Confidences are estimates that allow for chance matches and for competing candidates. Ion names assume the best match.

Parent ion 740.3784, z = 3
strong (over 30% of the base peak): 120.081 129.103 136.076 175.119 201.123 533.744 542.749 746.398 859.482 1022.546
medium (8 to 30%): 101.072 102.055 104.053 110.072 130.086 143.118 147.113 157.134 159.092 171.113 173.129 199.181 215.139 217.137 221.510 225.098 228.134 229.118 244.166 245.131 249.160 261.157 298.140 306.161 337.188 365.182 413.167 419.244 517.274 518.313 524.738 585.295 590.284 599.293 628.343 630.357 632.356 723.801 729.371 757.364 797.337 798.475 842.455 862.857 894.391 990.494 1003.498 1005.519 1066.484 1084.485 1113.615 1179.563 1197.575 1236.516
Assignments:
y1 175.119
y2 306.161
y3 419.244
y4 518.313
y5 632.356
y6 746.398
y7 859.482
y8 1022.546
b10 1084.485
b10^2 542.749
b11 1197.575
b11^2 599.293
y6-17 729.371
y7-17 842.455
y8-17 1005.519
b10-18 1066.484
b10-18^2 533.744
b11-18 1179.563
b11-18^2 590.284
a1 102.055
internal LS-28 173.129
internal LS 201.123
internal TL 215.139
internal IM-28 217.137
internal LN 228.134
internal DI 229.118
internal IM 245.131
imm(M) 104.053
imm(H) 110.072
imm(Y) 136.076
Call: ESKDHATLSDIYLNNVIMR
Certainty: confident, 99%
Formula: C95H155N27O32S
Mass error: +3.7 ppm
Species: Homo sapiens
Residues whose order the peaks leave open: E1-D10

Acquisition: organism=Homo sapiens. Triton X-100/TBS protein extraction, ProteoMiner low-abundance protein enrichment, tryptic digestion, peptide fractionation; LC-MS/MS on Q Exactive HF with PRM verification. Proteins were cut into peptides with trypsin. Fragmentation type: HCD.